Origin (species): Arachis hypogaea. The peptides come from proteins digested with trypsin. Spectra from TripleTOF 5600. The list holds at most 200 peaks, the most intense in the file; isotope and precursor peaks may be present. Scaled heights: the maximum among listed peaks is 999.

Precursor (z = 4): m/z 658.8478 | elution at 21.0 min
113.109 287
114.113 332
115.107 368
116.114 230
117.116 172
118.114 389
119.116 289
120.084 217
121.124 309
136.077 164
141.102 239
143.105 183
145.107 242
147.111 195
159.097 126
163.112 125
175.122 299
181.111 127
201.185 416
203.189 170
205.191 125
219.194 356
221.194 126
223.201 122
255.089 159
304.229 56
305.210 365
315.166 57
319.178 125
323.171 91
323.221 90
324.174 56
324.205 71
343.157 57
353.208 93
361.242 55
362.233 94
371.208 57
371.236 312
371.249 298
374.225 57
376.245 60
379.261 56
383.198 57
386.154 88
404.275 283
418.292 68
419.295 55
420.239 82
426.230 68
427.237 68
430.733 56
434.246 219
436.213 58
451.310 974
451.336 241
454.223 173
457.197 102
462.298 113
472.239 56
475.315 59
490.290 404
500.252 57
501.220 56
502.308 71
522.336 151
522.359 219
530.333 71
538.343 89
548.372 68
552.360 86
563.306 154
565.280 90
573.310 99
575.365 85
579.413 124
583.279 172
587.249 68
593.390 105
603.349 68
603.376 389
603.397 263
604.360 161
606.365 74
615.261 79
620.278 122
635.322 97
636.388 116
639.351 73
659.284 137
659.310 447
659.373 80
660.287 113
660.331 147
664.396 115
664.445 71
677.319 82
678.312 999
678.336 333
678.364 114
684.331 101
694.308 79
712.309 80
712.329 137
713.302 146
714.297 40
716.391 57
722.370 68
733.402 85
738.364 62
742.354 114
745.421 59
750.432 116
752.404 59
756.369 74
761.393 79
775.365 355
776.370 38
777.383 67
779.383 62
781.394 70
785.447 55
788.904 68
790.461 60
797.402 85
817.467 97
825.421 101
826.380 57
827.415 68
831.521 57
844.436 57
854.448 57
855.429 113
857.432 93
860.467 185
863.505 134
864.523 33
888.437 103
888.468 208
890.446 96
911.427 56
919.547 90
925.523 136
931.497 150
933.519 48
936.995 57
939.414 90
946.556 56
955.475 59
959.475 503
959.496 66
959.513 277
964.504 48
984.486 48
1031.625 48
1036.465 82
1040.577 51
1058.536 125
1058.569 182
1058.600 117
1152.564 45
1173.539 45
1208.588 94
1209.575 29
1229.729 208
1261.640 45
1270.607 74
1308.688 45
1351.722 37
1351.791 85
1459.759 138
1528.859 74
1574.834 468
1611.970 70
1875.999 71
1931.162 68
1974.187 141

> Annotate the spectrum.
y1 (451.310) | y2 (522.359) | y3 (636.388) | y4 (750.432) | y12 (1574.834) | b2 (563.306) | b3 (678.336) | b4 (775.365) | b5 (888.468) | b6 (959.513) | b7 (1058.569) | y4-NH3 (733.402) | y11-H2O (1459.759) | b7-H2O (1040.577) | a5 (860.467) | PTSAEE internal (615.261) | tag reporter (113.109) | tag reporter (114.113) | tag reporter (115.107) | tag reporter (116.114) | tag reporter (117.116) | tag reporter (118.114) | tag reporter (119.116) | b4 isotope (776.370)

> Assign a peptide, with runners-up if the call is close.
[+304.2054]-EEDPIAVPPTSAEEINNAK[+304.2054], very high, 99%

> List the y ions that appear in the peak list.
y1, y2, y3, y4 and y12.

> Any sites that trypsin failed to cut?
Missed sites: 0.

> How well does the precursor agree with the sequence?
The calculated m/z equals 658.8536; accordingly, the error equals -8.8 ppm.

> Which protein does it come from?
MBD domain-containing protein (Ahy_A07g037392, A0A445CIM7), residues 297 to 315.